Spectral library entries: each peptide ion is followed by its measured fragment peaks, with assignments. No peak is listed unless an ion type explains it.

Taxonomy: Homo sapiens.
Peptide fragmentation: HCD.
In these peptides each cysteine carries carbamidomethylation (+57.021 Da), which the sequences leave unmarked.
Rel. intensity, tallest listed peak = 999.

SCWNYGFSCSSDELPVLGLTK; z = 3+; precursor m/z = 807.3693
120.0808 <613> <imm F>
129.1023 <165> <y(1)-H2O>
130.0864 <109> <y(1)-NH3>
133.0429 <182> <imm C(cam)>
136.0754 <191> <imm Y>
147.1125 <170> <y(1)>
159.0910 <242> <imm W>
169.1330 <192> <internal-PV-CO>
197.1279 <153> <internal-PV>
220.0744 <100> <a(2)>
248.0695 <482> <b(2)>
248.1602 <188> <y(2)>
364.2386 <147> <y(7)++>
367.2332 <137> <internal-PVLG>
418.2650 <276> <y(4)>
485.3076 <733> <y(9)++>
531.3504 <233> <y(5)>
711.2529 <143> <b(5)>
727.4698 <999> <y(7)>
840.5613 <124> <y(8)>
1084.6276 <120> <y(10)>
Estimated confidence: 99%

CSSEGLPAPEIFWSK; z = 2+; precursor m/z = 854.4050
120.0807 <233> <imm F>
129.1022 <103> <y(1)-H2O>
133.0429 <302> <a(1)>
147.1125 <71> <y(1)>
159.0910 <85> <imm W>
217.0815 <66> <internal-SE>
220.0748 <160> <a(2)>
227.1022 <152> <internal-PE>
230.0585 <63> <b(2)-H2O>
234.1445 <119> <y(2)>
248.0696 <194> <b(2)>
274.1020 <158> <internal-SEG>
317.0905 <150> <b(3)-H2O>
335.1012 <108> <b(3)>
340.1867 <172> <internal-PEI>
395.1917 <112> <internal-PAPE>
420.2254 <149> <y(3)>
446.1294 <65> <b(4)-H2O>
487.2556 <76> <internal-PEIF>
508.2766 <95> <internal-PAPEI>
521.1655 <70> <b(5)>
567.2924 <214> <y(4)>
655.3442 <162> <internal-PAPEIF>
673.3360 <70> <internal-PEIFW>
680.3740 <102> <y(5)>
906.4709 <412> <y(7)>
1074.5598 <999> <y(9)>
1244.6643 <86> <y(11)>
Estimated confidence: 99%

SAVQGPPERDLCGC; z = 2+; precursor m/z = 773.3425
127.0865 <43> <internal-GP-CO>
131.0809 <145> <a(2)>
133.0425 <171> <imm C(cam)>
155.0810 <88> <internal-GP>
159.0760 <323> <b(2)>
179.0478 <401> <y(1)>
186.0878 <45> <internal-QG>
218.0586 <45> <y(2)-H2O>
228.1340 <326> <internal-VQ>
236.0692 <412> <y(2)>
258.1442 <268> <b(3)>
396.0993 <188> <y(3)>
443.2223 <47> <b(5)>
552.2330 <361> <y(9)++>
635.7684 <173> <y(11)-H2O++>
780.3123 <52> <y(6)>
1006.4020 <264> <y(8)>
1037.4979 <94> <b(10)>
1103.4594 <717> <y(9)>
1150.5814 <82> <b(11)>
1160.4796 <999> <y(10)>
1271.5151 <155> <y(11)-NH3>
1288.5283 <147> <y(11)>
Estimated confidence: 99%